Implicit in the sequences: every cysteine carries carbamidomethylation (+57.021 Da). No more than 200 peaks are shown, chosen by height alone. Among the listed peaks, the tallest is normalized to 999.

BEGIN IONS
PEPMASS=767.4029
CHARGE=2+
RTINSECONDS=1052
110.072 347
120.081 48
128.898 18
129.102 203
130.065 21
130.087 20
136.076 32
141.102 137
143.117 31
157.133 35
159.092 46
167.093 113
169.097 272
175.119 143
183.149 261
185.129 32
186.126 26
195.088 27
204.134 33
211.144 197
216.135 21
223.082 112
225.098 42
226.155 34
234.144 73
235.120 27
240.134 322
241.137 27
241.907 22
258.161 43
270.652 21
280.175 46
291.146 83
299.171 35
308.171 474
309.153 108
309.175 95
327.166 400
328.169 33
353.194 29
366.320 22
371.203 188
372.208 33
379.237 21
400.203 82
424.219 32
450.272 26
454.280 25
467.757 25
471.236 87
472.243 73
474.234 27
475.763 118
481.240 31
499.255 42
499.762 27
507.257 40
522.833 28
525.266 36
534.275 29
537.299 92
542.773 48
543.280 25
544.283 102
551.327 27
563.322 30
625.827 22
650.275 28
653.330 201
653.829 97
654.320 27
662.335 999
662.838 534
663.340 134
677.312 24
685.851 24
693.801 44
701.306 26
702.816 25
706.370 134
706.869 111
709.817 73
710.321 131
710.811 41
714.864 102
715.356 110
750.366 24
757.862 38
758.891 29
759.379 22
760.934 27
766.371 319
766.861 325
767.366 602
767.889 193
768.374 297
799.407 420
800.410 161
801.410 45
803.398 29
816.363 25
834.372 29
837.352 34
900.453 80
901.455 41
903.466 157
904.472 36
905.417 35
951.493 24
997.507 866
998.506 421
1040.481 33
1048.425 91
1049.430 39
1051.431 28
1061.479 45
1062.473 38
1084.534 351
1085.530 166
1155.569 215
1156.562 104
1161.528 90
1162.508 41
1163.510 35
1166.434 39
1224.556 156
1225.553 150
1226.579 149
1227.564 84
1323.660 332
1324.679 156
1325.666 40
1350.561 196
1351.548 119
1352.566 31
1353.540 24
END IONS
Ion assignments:
m/z 175.119: y1 +R
m/z 544.283: y5
m/z 799.407: y8 +PAS
m/z 400.203: y8++
m/z 900.453: y9 +T
m/z 997.507: y10 +P
m/z 499.255: y10++
m/z 1084.534: y11 +S
m/z 542.773: y11++
m/z 1155.569: y12 +A
m/z 1323.660: y14 +PA
m/z 662.335: y14++
m/z 211.144: b2 +PI
m/z 379.237: b4 +PA
m/z 450.272: b5 +A
m/z 537.299: b6 +S
m/z 653.330: y14-H2O++
m/z 183.149: a2
m/z 758.891: precursor-NH3++
m/z 141.102: PA-CO internal
m/z 169.097: PA internal
m/z 240.134: PAA internal
m/z 327.166: PAAS internal
m/z 424.219: PAASP internal
m/z 525.266: PAASPT internal
m/z 241.137: PAA internal isotope
m/z 328.169: PAAS internal isotope
m/z 543.280: y11++ isotope
m/z 653.829: y14-H2O++ isotope
m/z 662.838: y14++ isotope
m/z 663.340: y14++ 2nd isotope
m/z 800.410: y8 isotope
m/z 801.410: y8 2nd isotope
m/z 901.455: y9 isotope
m/z 998.506: y10 isotope
m/z 1085.530: y11 isotope
Assignment: PIPAASPTPASPASNR
Probability: 0.99
Formula: C66H108N20O22; Monoisotopic mass: 1532.7947 Da; Precursor error: -2.3 ppm; Matched intensity: 48%; Cleavages seen: 8 of 15; Protein's organism: Homo sapiens; Neutral mass: 1532.791 Da; Residues whose order the peaks leave open: P1-I2, P3-A4, P9-S11, P12-N15

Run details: organism=Homo sapiens. Experimental condition: run type: fraction series; strain: MHCC97H; material: cells; health: hepatocellular carcinoma; method: Q Exactive, data-dependent LC-MS/MS; fraction: fraction 7. Fragmented using HCD.